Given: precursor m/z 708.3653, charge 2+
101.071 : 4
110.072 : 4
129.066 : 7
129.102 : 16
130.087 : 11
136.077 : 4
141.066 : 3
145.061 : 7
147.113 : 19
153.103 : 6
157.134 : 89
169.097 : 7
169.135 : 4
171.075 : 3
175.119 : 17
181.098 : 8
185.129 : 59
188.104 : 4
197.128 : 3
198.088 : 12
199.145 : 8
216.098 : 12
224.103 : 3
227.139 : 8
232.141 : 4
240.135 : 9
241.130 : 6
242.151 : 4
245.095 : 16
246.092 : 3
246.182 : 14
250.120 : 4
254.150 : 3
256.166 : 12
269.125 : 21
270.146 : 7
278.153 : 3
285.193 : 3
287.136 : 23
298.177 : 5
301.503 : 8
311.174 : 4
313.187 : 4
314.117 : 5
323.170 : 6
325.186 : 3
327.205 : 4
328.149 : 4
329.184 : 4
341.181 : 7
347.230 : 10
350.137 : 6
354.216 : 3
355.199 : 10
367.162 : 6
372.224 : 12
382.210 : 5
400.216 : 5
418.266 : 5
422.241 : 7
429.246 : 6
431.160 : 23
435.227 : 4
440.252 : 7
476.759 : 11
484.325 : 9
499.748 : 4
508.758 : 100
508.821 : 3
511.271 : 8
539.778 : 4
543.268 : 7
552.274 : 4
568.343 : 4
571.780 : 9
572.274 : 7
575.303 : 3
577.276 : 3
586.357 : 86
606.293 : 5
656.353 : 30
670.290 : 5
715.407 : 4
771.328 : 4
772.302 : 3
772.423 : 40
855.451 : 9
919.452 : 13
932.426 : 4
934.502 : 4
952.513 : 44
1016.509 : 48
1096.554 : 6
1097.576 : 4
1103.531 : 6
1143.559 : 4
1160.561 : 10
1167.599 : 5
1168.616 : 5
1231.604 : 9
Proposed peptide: AIAGSPM[+15.9949]GEPAATVK (0.99)
Modifications: oxidation on M7
Monoisotopic mass: 1414.7126 Da
Error: +2.4 ppm
Order taken from the database: A1-I2, P10-A11
Labelled peaks: y10^2+ 508.758 | a2 157.134 | y6 586.357 | b2 185.129 | y10 1016.509 | y10-64 952.513 | y8 772.423 | int PM[+15.9949]GE 431.160 | y1 147.113 | y1-18 129.102 | int PM[+15.9949] 245.095 | y2 246.182 | y9 919.452 | int AGS 216.098 | b3 256.166 | a5 372.224 | int AGS-18 198.088 | y10-64^2+ 476.759 | y1-17 130.087 | y12 1160.561 | y3 347.230 | y12-18^2+ 571.780 | y13 1231.604 | int PAA 240.135 | y11-18^2+ 543.268 | y12-17^2+ 572.274 | int GS 145.061 | int PA 169.097 | int PAATV 440.252 | int PAAT 341.181 | int AG 129.066 | y11 1103.531 | y13-64 1167.599 | b5-18 382.210 | b5 400.216 | y4 418.266 | b4 313.187 | y6-18 568.343 | y10-18^2+ 499.748 | y11^2+ 552.274 | int IAG 242.151 | int AG-28 101.071 | y7 715.407 | int IAGS 329.184 | a4 285.193

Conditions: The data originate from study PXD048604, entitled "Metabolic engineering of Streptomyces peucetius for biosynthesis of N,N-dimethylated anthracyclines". The sample material stems from Streptomyces peucetius subsp. caesius. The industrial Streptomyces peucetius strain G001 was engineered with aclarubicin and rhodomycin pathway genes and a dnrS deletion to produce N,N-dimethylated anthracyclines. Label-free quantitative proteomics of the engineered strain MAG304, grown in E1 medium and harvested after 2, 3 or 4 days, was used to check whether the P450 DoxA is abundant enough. The peptides result from digestion with trypsin. Recorded with HCD fragmentation (instrument: Q Exactive HF).